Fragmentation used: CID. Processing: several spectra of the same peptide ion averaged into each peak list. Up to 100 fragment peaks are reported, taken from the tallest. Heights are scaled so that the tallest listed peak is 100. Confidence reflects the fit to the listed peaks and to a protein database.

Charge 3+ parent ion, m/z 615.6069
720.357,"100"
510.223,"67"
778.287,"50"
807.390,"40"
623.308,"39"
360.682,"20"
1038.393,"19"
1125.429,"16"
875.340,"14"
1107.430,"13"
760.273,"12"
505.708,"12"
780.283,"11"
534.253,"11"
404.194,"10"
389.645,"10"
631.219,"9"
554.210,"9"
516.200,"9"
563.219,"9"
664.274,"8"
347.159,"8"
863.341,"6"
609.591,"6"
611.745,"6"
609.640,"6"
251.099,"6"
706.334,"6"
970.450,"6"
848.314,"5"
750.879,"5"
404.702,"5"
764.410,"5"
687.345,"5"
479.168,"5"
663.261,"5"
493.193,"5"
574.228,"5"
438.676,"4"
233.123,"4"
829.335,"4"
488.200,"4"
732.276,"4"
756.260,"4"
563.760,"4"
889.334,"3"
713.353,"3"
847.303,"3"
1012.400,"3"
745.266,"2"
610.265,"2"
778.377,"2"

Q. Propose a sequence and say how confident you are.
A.
1) FAC(+57.02)HFDPYSPIYGDR, 99%

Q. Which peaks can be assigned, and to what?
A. 347.159 -> y3, 510.223 -> y4, 623.308 -> y5, 720.357 -> y6, 360.682 -> y6++, 807.390 -> y7, 404.194 -> y7++, 970.450 -> y8, 534.253 -> y9++, 516.200 -> b4, 663.261 -> b5, 778.287 -> b6, 389.645 -> b6++, 875.340 -> b7, 1038.393 -> b8, 1125.429 -> b9, 563.219 -> b9++, 611.745 -> b10++, 493.193 -> y4-NH3, 760.273 -> b6-H2O, 1107.430 -> b9-H2O, 554.210 -> b9-H2O++, 488.200 -> a4, 609.591 -> prec-H2O+++, 251.099 -> internal-YS, 404.702 -> y7++ M+1

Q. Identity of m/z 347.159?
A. m/z: 347.159 | Ion: y3 | Description: the last 3 residues (GDR), charge 1+

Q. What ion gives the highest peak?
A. m/z 720.357 corresponds to y6, i.e. the last 6 residues (PIYGDR), charge 1+.